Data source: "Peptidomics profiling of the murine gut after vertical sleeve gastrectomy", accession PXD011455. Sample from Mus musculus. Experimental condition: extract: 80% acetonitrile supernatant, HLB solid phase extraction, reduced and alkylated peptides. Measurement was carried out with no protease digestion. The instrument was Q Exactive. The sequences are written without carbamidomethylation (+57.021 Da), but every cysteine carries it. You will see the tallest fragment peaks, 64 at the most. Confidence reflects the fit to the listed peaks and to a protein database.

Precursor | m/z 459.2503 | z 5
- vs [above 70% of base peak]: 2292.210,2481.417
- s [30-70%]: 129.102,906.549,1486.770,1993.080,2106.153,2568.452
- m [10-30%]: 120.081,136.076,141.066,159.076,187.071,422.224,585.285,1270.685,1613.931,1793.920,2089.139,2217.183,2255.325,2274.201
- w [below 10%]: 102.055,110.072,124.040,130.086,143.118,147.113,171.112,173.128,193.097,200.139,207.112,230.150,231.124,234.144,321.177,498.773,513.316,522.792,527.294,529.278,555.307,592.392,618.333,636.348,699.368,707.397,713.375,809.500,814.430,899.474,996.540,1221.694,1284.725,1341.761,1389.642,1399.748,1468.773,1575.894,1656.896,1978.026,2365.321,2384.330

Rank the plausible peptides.
GELAKHAVSEGTKAVTKYTSSK
Conf.: 99%
Not ruled out: none in contention

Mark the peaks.
mz,ion
102.055,imm(E)
110.072,imm(H)
129.102,y_1-H2O
130.086,y_1-NH3
136.076,imm(Y)
143.118,int AV-CO
147.113,y_1
159.076,a_2
171.112,int AV
187.071,b_2
200.139,int AK
230.150,int TK
234.144,y_2
321.177,y_3
422.224,y_4
527.294,b_16+++
529.278,y_15+++
585.285,y_5
618.333,b_6-H2O
636.348,b_6
707.397,b_7
713.375,y_6
814.430,y_7
1270.685,y_12
1399.748,y_13
1468.773,y_14-H2O
1486.770,y_14
1656.896,y_16
1793.920,y_17
1993.080,y_19
2089.139,y_20-NH3
2106.153,y_20
2217.183,y_21-H2O
2292.210,precursor

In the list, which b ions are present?
b2, b6, b7 and b16.